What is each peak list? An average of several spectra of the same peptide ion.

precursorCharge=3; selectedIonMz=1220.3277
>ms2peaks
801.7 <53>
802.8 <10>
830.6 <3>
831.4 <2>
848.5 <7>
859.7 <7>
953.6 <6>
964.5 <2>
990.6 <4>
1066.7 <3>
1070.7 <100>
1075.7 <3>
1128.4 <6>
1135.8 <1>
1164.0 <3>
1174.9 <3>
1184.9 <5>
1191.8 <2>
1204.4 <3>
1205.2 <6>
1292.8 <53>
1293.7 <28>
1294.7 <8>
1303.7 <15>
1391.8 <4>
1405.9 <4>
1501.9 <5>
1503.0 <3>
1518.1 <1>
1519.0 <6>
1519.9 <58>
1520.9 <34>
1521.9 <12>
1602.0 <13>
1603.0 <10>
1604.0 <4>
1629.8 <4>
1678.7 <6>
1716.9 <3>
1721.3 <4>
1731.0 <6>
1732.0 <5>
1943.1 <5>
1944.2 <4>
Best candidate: (+304.21)-VLLSIC(+57.02)SLLTDPNPDDPLVPEIAHMYK(+304.21)
Est. probability: 90%
Bond coverage: 12 of 26
Fragment annotation: y11 2+ = 801.7, b5 = 830.6, b5 iso1 = 831.4, y5 = 953.6, b6 = 990.6, y6 = 1066.7, y16 2+ = 1070.7, y17 2+ = 1128.4, y8 = 1292.8, y8 iso1 = 1293.7, b9 = 1303.7, y9 = 1391.8, b11-H2O = 1501.9, b11-H2O iso1 = 1503.0, b11 = 1519.9, b11 iso1 = 1520.9, y11 = 1602.0, y11 iso1 = 1603.0, y12 = 1716.9, b13 = 1731.0, b13 iso1 = 1732.0, b15 = 1943.1, b15 iso1 = 1944.2

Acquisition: The sample is from Arabidopsis thaliana. Fragmentation was done with CID. The fragment scans are low resolution (about ±0.5 m/z).